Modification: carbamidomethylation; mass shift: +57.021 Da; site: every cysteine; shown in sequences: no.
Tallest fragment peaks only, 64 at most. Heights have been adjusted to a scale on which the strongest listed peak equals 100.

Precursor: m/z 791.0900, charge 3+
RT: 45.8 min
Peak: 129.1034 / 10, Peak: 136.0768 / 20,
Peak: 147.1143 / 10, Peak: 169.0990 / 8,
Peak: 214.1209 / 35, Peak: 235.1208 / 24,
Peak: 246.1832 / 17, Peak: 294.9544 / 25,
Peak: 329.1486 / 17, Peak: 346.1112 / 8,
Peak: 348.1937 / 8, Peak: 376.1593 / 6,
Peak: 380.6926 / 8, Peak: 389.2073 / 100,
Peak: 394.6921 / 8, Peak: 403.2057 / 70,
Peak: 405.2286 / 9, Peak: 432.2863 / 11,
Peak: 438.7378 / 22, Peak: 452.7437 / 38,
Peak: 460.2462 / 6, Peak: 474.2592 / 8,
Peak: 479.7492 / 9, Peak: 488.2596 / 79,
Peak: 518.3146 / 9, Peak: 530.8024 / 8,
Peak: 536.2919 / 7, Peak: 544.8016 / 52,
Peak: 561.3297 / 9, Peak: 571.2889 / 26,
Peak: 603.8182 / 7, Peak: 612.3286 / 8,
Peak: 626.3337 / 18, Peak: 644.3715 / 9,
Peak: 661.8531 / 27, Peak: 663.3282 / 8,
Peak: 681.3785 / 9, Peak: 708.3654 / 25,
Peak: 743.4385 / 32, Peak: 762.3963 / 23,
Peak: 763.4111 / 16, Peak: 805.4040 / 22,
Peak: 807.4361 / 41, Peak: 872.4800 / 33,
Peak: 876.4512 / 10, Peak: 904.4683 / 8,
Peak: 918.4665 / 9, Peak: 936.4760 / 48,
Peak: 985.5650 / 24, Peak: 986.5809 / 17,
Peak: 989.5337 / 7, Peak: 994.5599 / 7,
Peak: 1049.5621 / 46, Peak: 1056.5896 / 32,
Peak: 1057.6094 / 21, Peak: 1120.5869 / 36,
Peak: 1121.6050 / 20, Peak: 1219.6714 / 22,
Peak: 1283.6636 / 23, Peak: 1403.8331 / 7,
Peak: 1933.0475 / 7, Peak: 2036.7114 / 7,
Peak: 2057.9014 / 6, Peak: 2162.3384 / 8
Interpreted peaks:
147.11: y1 +K
246.18: y2 +V
432.29: y4 +SV
561.33: y5 +E
708.37: y6 +M[Oxidation]
807.44: y7 +V
936.48: y8 +E
1049.56: y9 +L
1283.66: y11 +YA
214.12: b2 +VN
329.15: b3 +D
571.29: b5 +KN
805.40: b7 +PH
403.21: b7²⁺
904.47: b8 +V
452.74: b8²⁺
488.26: b9²⁺ +A
544.80: b10²⁺ +L
626.33: b11²⁺ +Y
661.85: b12²⁺ +A
129.10: y1-H2O
644.37: y6-CH4SO
743.44: y7-CH4SO
872.48: y8-CH4SO
918.47: y8-H2O
985.57: y9-CH4SO
1219.67: y11-CH4SO
394.69: b7-NH3²⁺
479.75: b9-NH3²⁺
536.29: b10-NH3²⁺
235.12: internal PH
348.19: internal ALY
376.16: internal EVM[Oxidation]
405.23: internal PHVA
518.31: internal PHVAL
681.38: internal PHVALY
136.08: immonium Y
Proposed peptide: VNDKNPHVALYALEVM[Oxidation]ESVVK (confidence 99%)
Error: +9.6 ppm; Organism: Homo sapiens; Observed mass: 2370.248 Da; Residues the ladder does not order: V1-N2, K4-N5, P6-H7, S18-V19

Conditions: The sample material stems from Homo sapiens. Protease used: trypsin. Fragmentation: HCD.